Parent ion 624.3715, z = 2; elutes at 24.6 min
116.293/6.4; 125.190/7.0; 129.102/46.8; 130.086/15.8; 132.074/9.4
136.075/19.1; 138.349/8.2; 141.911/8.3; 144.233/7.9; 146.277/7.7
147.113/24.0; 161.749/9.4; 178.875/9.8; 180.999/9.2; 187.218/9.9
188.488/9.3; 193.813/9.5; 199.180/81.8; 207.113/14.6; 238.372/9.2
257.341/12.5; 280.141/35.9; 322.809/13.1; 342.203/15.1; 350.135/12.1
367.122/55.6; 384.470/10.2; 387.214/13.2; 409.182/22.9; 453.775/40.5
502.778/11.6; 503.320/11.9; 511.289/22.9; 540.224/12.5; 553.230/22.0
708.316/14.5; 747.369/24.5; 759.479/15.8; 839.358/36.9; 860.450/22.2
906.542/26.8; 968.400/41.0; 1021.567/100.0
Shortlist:
1. LIDFKQDLKK: confident, 99%
PTMs: none | Chemical formula: C58H98N14O16 | Precursor mass error: -0.1 ppm | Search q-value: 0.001 | Source protein: YD repeat protein (Fjoh_0606, A5FMC0) | Residues: 2404-2413 | Taxon: Flavobacterium johnsoniae | Neutral mass: 1246.728 Da
Interpreted peaks:
116.293/6.4 (?); 125.190/7.0 (?); 129.102/46.8 (y1-H2O); 130.086/15.8 (y1-NH3); 132.074/9.4 (?)
136.075/19.1 (?); 138.349/8.2 (?); 141.911/8.3 (?); 144.233/7.9 (?); 146.277/7.7 (?)
147.113/24.0 (y1); 161.749/9.4 (?); 178.875/9.8 (?); 180.999/9.2 (?); 187.218/9.9 (?)
188.488/9.3 (?); 193.813/9.5 (?); 199.180/81.8 (a2); 207.113/14.6 (?); 238.372/9.2 (?)
257.341/12.5 (?); 280.141/35.9 (?); 322.809/13.1 (?); 342.203/15.1 (b3); 350.135/12.1 (?)
367.122/55.6 (?); 384.470/10.2 (?); 387.214/13.2 (?); 409.182/22.9 (?); 453.775/40.5 (y7(2+))
502.778/11.6 (y8-NH3(2+)); 503.320/11.9 (y4); 511.289/22.9 (y8(2+)); 540.224/12.5 (?); 553.230/22.0 (?)
708.316/14.5 (?); 747.369/24.5 (?); 759.479/15.8 (y6); 839.358/36.9 (?); 860.450/22.2 (b7)
906.542/26.8 (y7); 968.400/41.0 (?); 1021.567/100.0 (y8)

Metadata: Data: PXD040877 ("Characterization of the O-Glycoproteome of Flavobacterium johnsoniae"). Derived from Flavobacterium johnsoniae UW101. Sample details: strain: UW101; extract: SDS-PAGE gel bands, trypsin digest. The digestion used trypsin. The experiment used Orbitrap Fusion Lumos as its mass spectrometer.